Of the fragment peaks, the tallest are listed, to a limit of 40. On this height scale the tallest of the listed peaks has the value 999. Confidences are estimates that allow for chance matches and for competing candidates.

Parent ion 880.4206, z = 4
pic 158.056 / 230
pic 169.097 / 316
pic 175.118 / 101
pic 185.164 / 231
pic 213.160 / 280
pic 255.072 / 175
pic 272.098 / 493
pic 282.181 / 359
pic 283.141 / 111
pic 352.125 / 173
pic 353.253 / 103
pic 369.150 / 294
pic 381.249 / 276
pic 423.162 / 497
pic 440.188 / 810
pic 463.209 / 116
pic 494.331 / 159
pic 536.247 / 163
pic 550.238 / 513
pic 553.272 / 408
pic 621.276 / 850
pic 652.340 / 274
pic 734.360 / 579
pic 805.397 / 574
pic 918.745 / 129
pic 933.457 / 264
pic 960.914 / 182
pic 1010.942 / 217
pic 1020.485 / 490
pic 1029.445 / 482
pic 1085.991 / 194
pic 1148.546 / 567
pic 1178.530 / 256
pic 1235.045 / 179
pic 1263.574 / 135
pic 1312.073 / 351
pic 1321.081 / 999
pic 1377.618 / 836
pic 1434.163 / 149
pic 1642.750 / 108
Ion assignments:
| m/z | ion |
|---|---|
| 175.12 | y1 +R |
| 463.21 | y3 +C[Carbamidomethyl]Q |
| 550.24 | y4 +S |
| 621.28 | y5 +A |
| 734.36 | y6 +L |
| 805.40 | y7 +A |
| 933.46 | y8 +Q |
| 1020.49 | y9 +S |
| 1148.55 | y11 +GA |
| 1263.57 | y12 +D |
| 1377.62 | y13 +N |
| 960.91 | y17(2+) |
| 1029.45 | y18(2+) +H |
| 1085.99 | y19(2+) +I |
| 1178.53 | y21(2+) +GQ |
| 1321.08 | y24(2+) +GNN |
| 918.75 | y25(3+) +I |
| 1434.16 | y26(2+) +I |
| 158.06 | b1 +[Carbamyl]-N |
| 272.10 | b2 +N |
| 369.15 | b3 +P |
| 440.19 | b4 +A |
| 553.27 | b5 +I |
| 652.34 | b6 +V |
| 1312.07 | y24-H2O(2+) |
| 255.07 | b2-NH3 |
| 352.13 | b3-NH3 |
| 423.16 | b4-NH3 |
| 536.25 | b5-NH3 |
| 169.10 | PA internal |
| 185.16 | IV-CO internal |
| 213.16 | IV internal |
| 282.18 | PAI internal |
| 283.14 | NPA internal |
| 381.25 | PAIV internal |
| 494.33 | PAIVI internal |
Hits:
- [Carbamyl]-NNPAIVIIGNNGQIHYDHQNDGASQALASC[Carbamidomethyl]QR | 80%
Measured neutral mass: 3517.653 Da

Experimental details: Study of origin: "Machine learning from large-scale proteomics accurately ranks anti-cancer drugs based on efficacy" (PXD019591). The sample was sourced from Homo sapiens. Sample details: material: cancer cell line. Digestion protease: trypsin. The instrument used was Q Exactive Plus.